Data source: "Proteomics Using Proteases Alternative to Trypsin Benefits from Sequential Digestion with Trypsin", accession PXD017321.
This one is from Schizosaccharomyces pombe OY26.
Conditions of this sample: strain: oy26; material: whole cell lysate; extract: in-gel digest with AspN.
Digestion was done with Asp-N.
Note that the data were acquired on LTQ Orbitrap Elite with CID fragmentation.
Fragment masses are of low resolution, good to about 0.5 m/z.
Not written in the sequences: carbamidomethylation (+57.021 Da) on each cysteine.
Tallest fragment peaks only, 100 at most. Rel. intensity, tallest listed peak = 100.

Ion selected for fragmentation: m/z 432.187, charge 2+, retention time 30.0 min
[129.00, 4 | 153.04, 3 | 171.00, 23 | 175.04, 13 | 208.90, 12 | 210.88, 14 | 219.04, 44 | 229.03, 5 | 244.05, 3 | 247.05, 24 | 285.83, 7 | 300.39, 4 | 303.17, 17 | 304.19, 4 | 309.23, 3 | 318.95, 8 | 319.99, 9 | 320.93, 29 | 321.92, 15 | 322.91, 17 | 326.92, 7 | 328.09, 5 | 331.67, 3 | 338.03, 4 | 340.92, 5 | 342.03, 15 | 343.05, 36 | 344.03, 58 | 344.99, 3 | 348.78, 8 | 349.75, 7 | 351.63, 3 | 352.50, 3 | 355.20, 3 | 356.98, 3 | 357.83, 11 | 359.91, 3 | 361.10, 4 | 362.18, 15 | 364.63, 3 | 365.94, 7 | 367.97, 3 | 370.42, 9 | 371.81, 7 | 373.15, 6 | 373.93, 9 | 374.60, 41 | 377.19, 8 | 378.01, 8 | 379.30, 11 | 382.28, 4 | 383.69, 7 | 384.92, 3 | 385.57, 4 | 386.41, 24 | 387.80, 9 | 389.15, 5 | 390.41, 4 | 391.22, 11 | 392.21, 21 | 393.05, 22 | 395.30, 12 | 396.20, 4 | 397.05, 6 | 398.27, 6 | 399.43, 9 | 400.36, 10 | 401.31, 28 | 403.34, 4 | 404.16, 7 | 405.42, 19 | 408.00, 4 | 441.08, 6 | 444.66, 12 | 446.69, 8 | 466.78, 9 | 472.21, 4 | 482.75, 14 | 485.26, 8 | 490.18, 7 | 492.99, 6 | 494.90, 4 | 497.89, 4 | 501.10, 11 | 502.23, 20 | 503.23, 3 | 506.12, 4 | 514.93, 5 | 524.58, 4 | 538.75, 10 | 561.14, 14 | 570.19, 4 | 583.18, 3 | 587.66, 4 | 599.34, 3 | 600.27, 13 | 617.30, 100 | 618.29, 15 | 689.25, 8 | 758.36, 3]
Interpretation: DMDQAQR
Confidence: 99%
Monoisotopic mass: 862.3603 Da
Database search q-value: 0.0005
From protein: ATP-dependent RNA helicase eIF4A (tif1, P47943)
Position in protein: 291-297
Organism: Schizosaccharomyces pombe
Neutral mass: 862.359 Da
Peak assignments:
- y5, 617.30
- b3-18, 344.03
- a2, 219.04
- y6^2, 374.60
- b2, 247.05
- y4, 502.23
- y2, 303.17
- b3, 362.18
- y5 13C, 618.29
- b5, 561.14
- y5-17, 600.27
- y1, 175.04
- b6, 689.25
- y4-17, 485.26
- b4, 490.18
- b2-18, 229.03
- b4-18, 472.21
- y4 13C, 503.23
- y5-18, 599.34